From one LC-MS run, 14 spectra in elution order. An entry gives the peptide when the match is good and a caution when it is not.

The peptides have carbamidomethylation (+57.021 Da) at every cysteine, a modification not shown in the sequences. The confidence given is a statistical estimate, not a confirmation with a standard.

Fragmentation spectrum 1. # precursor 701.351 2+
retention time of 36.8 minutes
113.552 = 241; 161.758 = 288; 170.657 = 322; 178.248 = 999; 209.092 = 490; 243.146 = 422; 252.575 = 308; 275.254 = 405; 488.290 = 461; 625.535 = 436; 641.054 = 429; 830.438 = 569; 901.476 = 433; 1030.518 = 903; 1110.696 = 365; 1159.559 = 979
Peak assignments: y_9 at 830.438 | y_10 at 901.476 | y_11 at 1030.518 | y_12 at 1159.559 | b_2 at 243.146
Likeliest peptide: NKEEAEAAAAAAQK
How sure: strong, 90%
Other contenders: -
Monoisotopic mass: 1400.6896 Da
Cleavages seen: 4 of 13
From protein: La-related protein 1 (larp-1, D5MCN2)
Protein positions: 128-141

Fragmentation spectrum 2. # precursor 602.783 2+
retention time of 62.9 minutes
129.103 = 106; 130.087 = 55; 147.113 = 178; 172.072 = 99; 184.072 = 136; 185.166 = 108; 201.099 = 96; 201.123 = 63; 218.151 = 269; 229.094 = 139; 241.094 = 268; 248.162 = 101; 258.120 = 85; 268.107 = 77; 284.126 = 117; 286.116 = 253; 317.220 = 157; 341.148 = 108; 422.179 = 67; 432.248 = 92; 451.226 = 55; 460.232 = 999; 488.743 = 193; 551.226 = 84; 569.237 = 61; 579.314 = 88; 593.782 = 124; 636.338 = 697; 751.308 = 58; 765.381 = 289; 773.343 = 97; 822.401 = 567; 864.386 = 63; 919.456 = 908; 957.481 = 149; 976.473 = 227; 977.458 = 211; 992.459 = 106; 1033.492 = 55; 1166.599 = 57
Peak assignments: y_1 at 147.113 | y_2 at 218.151 | y_3 at 317.220 | y_4 at 432.248 | y_5 at 579.314 | y_6 at 636.338 | y_7 at 765.381 | y_8 at 822.401 | y_9 at 919.456 | y_9++ at 460.232 | y_10 at 976.473 | y_10++ at 488.743 | y_11 at 1033.492 | b_3 at 172.072 | b_4 at 229.094 | b_5 at 286.116 | b_8 at 569.237 | y_1-H2O at 129.103 | y_1-NH3 at 130.087 | y_2-NH3 at 201.123 | y_9-H2O++ at 451.226 | b_5-H2O at 268.107 | b_7-H2O at 422.179 | b_8-H2O at 551.226 | a_4 at 201.099 | a_5 at 258.120 | parent-H2O++ at 593.782 | int. PGE at 284.126 | int. GPGE at 341.148
Likeliest peptide: GGGGGPGEGFDVAK
How sure: very strong, 99%
Other contenders: -
Monoisotopic mass: 1203.5520 Da
Cleavages seen: 11 of 13
From protein: Developmentally-regulated GTP-binding protein 1 (CELE_T28D6.6, G5EGL2)
Protein positions: 46-59

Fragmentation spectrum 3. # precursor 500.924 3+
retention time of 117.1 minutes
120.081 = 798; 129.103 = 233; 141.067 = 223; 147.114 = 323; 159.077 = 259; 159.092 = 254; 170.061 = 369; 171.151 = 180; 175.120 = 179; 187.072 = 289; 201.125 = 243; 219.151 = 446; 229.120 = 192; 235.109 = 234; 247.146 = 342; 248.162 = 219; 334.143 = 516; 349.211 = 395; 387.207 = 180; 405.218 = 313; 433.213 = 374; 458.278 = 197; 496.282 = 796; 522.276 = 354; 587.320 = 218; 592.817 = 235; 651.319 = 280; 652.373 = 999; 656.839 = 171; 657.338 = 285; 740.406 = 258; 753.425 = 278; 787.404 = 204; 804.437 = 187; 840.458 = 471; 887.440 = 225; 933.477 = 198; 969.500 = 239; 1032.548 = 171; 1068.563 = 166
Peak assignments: y_1 at 147.114 | y_2 at 248.162 | y_3 at 349.211 | y_4 at 496.282 | y_6 at 652.373 | y_7 at 753.425 | y_8 at 840.458 | y_9 at 969.500 | y_10 at 1068.563 | b_2 at 187.072 | b_3 at 334.143 | b_4 at 433.213 | y_1-H2O at 129.103 | a_2 at 159.077 | a_4 at 405.218 | int. VE-CO at 201.125 | int. FV-CO at 219.151 | int. VE at 229.120 | int. FV at 247.146 | immonium F at 120.081
Likeliest peptide: ADFVVESTGVFTTK
How sure: very strong, 99%
Other contenders: -
Monoisotopic mass: 1499.7508 Da
Cleavages seen: 11 of 13

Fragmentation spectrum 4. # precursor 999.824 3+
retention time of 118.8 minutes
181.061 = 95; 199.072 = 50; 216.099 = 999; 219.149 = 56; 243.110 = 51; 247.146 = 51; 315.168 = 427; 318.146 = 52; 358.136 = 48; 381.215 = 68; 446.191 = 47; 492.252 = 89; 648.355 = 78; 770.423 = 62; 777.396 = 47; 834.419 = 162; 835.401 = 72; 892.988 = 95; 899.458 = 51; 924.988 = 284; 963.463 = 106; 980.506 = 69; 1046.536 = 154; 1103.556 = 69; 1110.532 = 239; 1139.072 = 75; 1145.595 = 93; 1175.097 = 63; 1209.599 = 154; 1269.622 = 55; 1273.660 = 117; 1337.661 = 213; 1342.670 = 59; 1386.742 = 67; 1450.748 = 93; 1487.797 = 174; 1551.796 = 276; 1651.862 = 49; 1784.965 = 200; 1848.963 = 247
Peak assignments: y_4 at 492.252 | y_5 at 648.355 | y_6 at 777.396 | y_7 at 834.419 | y_8 at 963.463 | y_9 at 1110.532 | y_10 at 1209.599 | y_11 at 1337.661 | y_12 at 1450.748 | y_13 at 1551.796 | y_16 at 1848.963 | y_16++ at 924.988 | y_19++ at 1103.556 | y_20++ at 1139.072 | b_2 at 216.099 | b_3 at 315.168 | y_7-CH4SO at 770.423 | y_8-CH4SO at 899.458 | y_9-CH4SO at 1046.536 | y_11-CH4SO at 1273.660 | y_12-CH4SO at 1386.742 | y_13-CH4SO at 1487.797 | y_16-CH4SO at 1784.965 | y_16-CH4SO++ at 892.988 | y_17-NH3++ at 980.506 | b_2-NH3 at 199.072 | int. VF-CO at 219.149 | int. NQ at 243.110 | int. VF at 247.146 | int. DNQ at 358.136
Likeliest peptide: SQVFSTAADNQPTVTIQVFEGERPM(+15.99)TK
How sure: very strong, 99%
Other contenders: -
Monoisotopic mass: 2996.4550 Da
Cleavages seen: 15 of 26
From protein: Heat shock 70 kDa protein C (hsp-3, P27420)
Protein positions: 453-479

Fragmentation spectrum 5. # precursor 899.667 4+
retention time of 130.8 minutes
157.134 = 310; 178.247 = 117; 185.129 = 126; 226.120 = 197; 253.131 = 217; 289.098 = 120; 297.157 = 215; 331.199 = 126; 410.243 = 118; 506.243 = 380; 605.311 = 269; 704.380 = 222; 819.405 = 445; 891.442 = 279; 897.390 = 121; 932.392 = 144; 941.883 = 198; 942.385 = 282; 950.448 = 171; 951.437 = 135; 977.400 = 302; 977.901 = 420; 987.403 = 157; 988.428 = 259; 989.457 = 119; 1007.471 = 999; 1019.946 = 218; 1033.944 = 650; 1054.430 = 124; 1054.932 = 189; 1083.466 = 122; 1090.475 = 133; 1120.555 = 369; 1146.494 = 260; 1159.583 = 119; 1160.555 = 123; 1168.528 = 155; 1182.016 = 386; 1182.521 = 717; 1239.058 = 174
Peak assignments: y_4 at 506.243 | y_5 at 605.311 | y_6 at 704.380 | y_7 at 819.405 | y_8 at 950.448 | y_9 at 1007.471 | y_10 at 1120.555 | b_2 at 185.129 | b_9 at 987.403 | b_16++ at 897.390 | b_17++ at 977.400 | b_18++ at 1033.944 | b_20++ at 1146.494 | b_21++ at 1182.016 | y_9-H2O at 989.457 | a_2 at 157.134 | int. PQ at 226.120 | int. CQ at 289.098 | int. PQA at 297.157 | int. IPQA at 410.243 | b_17++ M+1 at 977.901 | b_21++ M+1 at 1182.521
Likeliest peptide: AIGDCGFEHPSEVQHECIPQAILGMDVVCQAK
How sure: strong, 90%
Other contenders: -
Monoisotopic mass: 3594.6364 Da
Cleavages seen: 14 of 31
From protein: Spliceosome RNA helicase DDX39B homolog (hel-1, Q18212)
Protein positions: 55-86

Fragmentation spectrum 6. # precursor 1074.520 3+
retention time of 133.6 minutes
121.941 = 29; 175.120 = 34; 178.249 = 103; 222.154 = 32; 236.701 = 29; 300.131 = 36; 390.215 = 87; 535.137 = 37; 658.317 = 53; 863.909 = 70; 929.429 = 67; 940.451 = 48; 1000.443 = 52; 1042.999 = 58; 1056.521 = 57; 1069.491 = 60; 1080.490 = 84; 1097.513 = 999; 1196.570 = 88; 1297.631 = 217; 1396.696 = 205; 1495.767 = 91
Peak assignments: y_1 at 175.120 | y_3 at 390.215 | y_7 at 929.429 | y_8 at 1000.443 | y_9 at 1097.513 | y_10 at 1196.570 | y_11 at 1297.631 | y_12 at 1396.696 | y_13 at 1495.767 | b_9 at 1069.491 | b_16++ at 863.909 | y_9-NH3 at 1080.490 | int. NNA at 300.131
Likeliest peptide: M(+15.99)KETAESYLGTTVNNAVVTVPAYFNDSQR
How sure: strong, 90%
Other contenders: -
Monoisotopic mass: 3220.5347 Da
Cleavages seen: 10 of 28
From protein: Heat shock protein hsp-6 (hsp-6, P11141)
Protein positions: 152-180

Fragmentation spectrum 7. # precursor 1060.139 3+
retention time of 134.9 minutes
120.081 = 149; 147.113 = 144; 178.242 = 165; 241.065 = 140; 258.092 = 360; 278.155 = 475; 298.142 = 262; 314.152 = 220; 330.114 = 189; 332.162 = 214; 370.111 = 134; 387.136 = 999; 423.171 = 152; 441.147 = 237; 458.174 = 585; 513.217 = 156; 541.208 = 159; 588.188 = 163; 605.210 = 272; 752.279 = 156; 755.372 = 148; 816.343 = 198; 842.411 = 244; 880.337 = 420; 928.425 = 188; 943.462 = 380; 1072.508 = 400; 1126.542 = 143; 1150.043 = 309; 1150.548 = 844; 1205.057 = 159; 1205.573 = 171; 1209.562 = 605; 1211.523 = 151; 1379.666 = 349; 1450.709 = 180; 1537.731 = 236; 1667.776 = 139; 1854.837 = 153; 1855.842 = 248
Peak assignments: y_1 at 147.113 | y_2 at 278.155 | y_6 at 755.372 | y_7 at 842.411 | y_8 at 943.462 | y_9 at 1072.508 | y_10 at 1209.562 | y_12 at 1379.666 | y_13 at 1450.709 | y_14 at 1537.731 | y_17 at 1854.837 | y_21++ at 1150.043 | b_2 at 258.092 | b_3 at 387.136 | b_4 at 458.174 | b_5 at 605.210 | b_6 at 752.279 | b_7 at 880.337 | y_22-H2O++ at 1205.057 | y_22-NH3++ at 1205.573 | b_5-CH4SO at 541.208 | b_7-CH4SO at 816.343 | int. PEA at 298.142 | int. PSF-H2O at 314.152 | int. PSF at 332.162 | int. M(+15.99)FQ at 423.171 | immonium F at 120.081 | y_17 M+1 at 1855.842
Likeliest peptide: CPEAM(+15.99)FQPSFLGMESAGIHETSYNSIMK
How sure: very strong, 99%
Other contenders: -
Monoisotopic mass: 3177.3916 Da
Cleavages seen: 17 of 27
From protein: Actin-1 (act-1, P0DM41)
Protein positions: 258-285

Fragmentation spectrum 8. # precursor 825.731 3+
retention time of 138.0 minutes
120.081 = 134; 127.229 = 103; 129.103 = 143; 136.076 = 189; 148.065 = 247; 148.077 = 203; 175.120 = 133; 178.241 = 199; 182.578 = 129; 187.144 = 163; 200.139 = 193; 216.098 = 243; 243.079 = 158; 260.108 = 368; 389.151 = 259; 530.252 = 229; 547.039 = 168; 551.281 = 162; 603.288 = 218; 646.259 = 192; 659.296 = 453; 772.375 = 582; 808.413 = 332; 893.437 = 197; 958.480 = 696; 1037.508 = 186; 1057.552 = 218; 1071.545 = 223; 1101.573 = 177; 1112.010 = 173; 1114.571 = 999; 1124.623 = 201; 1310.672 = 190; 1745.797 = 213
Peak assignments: y_1 at 175.120 | y_4 at 530.252 | y_5 at 659.296 | y_6 at 772.375 | y_8 at 958.480 | y_9 at 1057.552 | y_10 at 1114.571 | b_2 at 260.108 | b_3 at 389.151 | b_5 at 646.259 | b_2-NH3 at 243.079 | immonium F at 120.081
Likeliest peptide: MQEEQLNFNNLGVSVIEMSHR
How sure: very strong, 99%
Other contenders: -
Monoisotopic mass: 2474.1682 Da
Cleavages seen: 10 of 20
From protein: Probable phosphoserine aminotransferase (F26H9.5, P91856)
Protein positions: 25-45

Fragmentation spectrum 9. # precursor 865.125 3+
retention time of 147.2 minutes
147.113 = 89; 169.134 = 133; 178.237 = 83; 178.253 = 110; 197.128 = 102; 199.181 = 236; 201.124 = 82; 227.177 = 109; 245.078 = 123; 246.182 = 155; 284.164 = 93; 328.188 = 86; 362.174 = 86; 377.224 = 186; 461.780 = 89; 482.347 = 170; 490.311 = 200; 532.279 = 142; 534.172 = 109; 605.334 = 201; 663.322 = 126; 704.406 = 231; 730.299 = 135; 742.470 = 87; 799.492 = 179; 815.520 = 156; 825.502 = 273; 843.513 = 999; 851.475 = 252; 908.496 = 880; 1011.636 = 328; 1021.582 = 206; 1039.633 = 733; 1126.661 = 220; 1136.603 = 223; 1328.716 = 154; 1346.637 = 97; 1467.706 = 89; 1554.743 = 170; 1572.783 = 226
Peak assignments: y_1 at 147.113 | y_2 at 246.182 | y_3 at 377.224 | y_4 at 490.311 | y_5 at 605.334 | y_6 at 704.406 | y_7 at 851.475 | y_8 at 908.496 | y_9 at 1021.582 | y_10 at 1136.603 | y_13 at 1467.706 | y_14 at 1554.743 | b_2 at 227.177 | b_4 at 482.347 | b_6 at 742.470 | b_7 at 843.513 | b_9 at 1039.633 | b_10 at 1126.661 | b_12 at 1328.716 | b_14 at 1572.783 | b_7-H2O at 825.502 | b_8-H2O++ at 461.780 | a_2 at 199.181 | a_7 at 815.520 | a_9 at 1011.636 | int. PV-CO at 169.134 | int. PV at 197.128 | int. DE at 245.078 | int. PVS at 284.164 | int. VDL at 328.188 | int. PYT at 362.174
Likeliest peptide: IIVRPYTPVSSDEDLGFVDLMVK
How sure: very strong, 99%
Other contenders: -
Monoisotopic mass: 2592.3509 Da
Cleavages seen: 17 of 22
From protein: NADH-cytochrome b5 reductase (hpo-19, O16521)
Protein positions: 97-119

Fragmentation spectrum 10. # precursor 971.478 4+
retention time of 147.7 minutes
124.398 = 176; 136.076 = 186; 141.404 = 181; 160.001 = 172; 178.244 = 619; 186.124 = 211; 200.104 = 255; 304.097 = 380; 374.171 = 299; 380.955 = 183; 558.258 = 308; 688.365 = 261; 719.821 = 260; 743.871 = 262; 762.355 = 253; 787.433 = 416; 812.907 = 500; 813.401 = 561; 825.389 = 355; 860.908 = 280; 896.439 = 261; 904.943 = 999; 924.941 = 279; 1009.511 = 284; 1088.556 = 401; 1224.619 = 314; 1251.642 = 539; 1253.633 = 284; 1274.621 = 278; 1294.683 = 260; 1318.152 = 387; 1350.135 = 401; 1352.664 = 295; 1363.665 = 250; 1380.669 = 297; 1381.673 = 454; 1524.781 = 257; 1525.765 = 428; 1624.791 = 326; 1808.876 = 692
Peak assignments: y_6 at 688.365 | y_7 at 787.433 | y_10 at 1088.556 | y_12 at 1380.669 | y_14 at 1624.791 | y_14++ at 812.907 | y_16 at 1808.876 | y_16++ at 904.943 | b_3 at 200.104 | b_16++ at 825.389 | b_17++ at 860.908 | b_19++ at 924.941 | y_18-NH3++ at 1009.511 | int. PFE at 374.171 | int. PSPFE at 558.258 | immonium Y at 136.076 | y_14++ M+1 at 813.401 | y_12 M+1 at 1381.673
Likeliest peptide: AGAYLM(+15.99)SDM(+15.99)AHISGLVAAGLIPSPFEYSDVVTTTTHK
How sure: strong, 90%
Other contenders: -
Monoisotopic mass: 3881.8856 Da
Cleavages seen: 10 of 36
From protein: Serine hydroxymethyltransferase (mel-32, P50432)
Protein positions: 247-283

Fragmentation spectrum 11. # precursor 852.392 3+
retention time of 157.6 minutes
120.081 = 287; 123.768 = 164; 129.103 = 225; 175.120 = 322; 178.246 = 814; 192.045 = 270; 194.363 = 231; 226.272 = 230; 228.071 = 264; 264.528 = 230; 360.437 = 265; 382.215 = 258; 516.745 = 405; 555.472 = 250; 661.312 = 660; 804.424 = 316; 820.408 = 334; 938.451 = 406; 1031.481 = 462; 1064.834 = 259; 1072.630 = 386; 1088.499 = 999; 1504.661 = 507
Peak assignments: y_1 at 175.120 | y_5 at 661.312 | y_8 at 1031.481 | y_9 at 1088.499 | y_13 at 1504.661 | b_9 at 938.451 | immonium F at 120.081
Likeliest peptide: IFADFGGMVLANACGPCIGQWDR
How sure: strong, 90%
Other contenders: -
Monoisotopic mass: 2554.1556 Da
Cleavages seen: 6 of 22
From protein: Probable aconitate hydratase, mitochondrial (aco-2, P34455)
Protein positions: 432-454

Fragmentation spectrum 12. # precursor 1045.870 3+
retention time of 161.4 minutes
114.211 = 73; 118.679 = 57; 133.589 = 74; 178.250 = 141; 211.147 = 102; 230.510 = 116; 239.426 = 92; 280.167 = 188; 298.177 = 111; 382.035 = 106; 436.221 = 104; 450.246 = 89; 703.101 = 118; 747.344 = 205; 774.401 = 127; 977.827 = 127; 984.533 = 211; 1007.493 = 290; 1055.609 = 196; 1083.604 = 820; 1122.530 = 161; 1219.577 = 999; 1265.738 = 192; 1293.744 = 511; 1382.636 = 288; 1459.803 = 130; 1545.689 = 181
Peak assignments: y_7 at 747.344 | y_9 at 1007.493 | y_10 at 1122.530 | y_11 at 1219.577 | y_12 at 1382.636 | y_13 at 1545.689 | b_6 at 774.401 | b_7++ at 436.221 | b_8 at 984.533 | b_9 at 1083.604 | b_11 at 1293.744 | b_13-H2O at 1459.803 | a_9 at 1055.609 | int. PI at 211.147 | int. LPS-H2O at 280.167 | int. LPS at 298.177
Likeliest peptide: LRPFMEPIVPLPSIYYPDFIASNQGDR
How sure: strong, 90%
Other contenders: -
Monoisotopic mass: 3134.5899 Da
Cleavages seen: 11 of 26
From protein: Inositol-3-phosphate synthase (inos-1, G5ED01)
Protein positions: 172-198

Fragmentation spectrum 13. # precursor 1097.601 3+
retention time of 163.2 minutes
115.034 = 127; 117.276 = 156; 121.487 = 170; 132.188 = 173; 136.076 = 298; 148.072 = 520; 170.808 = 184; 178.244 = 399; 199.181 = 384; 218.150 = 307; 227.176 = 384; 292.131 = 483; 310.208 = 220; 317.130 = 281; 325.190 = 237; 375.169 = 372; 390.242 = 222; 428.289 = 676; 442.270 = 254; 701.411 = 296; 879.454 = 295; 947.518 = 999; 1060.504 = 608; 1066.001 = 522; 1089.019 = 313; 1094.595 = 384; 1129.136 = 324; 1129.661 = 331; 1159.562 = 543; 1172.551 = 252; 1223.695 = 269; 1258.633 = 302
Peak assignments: y_8 at 947.518 | y_9 at 1094.595 | y_20++ at 1129.136 | b_2 at 227.176 | b_3 at 390.242 | a_2 at 199.181 | int. VCG at 317.130 | immonium Y at 136.076
Likeliest peptide: LIYQTVCGVNGPLVILNDVKFPQFSEIVK
How sure: weak, 60%
Other contenders: -

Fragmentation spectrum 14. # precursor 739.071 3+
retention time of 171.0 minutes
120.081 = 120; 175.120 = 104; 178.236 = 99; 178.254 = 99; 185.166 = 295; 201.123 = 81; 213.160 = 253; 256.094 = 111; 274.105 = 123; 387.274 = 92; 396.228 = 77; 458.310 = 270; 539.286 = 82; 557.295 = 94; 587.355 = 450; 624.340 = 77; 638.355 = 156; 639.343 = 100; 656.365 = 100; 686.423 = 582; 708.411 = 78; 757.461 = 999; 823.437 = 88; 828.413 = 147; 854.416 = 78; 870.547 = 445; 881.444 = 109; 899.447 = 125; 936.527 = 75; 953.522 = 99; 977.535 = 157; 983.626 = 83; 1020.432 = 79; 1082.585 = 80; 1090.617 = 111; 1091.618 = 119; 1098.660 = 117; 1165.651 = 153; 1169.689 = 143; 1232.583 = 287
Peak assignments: y_1 at 175.120 | y_3 at 387.274 | y_4 at 458.310 | y_5 at 587.355 | y_6 at 686.423 | y_7 at 757.461 | y_8 at 870.547 | y_9 at 983.626 | y_10 at 1098.660 | y_11 at 1169.689 | b_2 at 213.160 | b_5 at 557.295 | b_6 at 656.365 | b_8 at 828.413 | b_9 at 899.447 | b_12 at 1232.583 | b_5-H2O at 539.286 | b_6-H2O at 638.355 | b_6-NH3 at 639.343 | b_9-H2O at 881.444 | a_2 at 185.166 | int. TV at 201.123 | immonium F at 120.081
Likeliest peptide: VINETVGDAFADLLAVEAVLR
How sure: very strong, 99%
Other contenders: -
Monoisotopic mass: 2214.1896 Da
Cleavages seen: 15 of 20
From protein: Phosphoacetylglucosamine mutase (pgm-3, Q19680)
Protein positions: 426-446

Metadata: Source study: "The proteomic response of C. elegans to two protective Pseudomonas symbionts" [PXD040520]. The sample is from Caenorhabditis elegans. The sample: material: whole body; genotype: wild type; treatment: Pseudomonas lurida MYb11; time: 12 h post L4 (young adult); medium: peptone-free medium plates. Protease: trypsin. Which instrument and fragmentation? Orbitrap Fusion Lumos and HCD.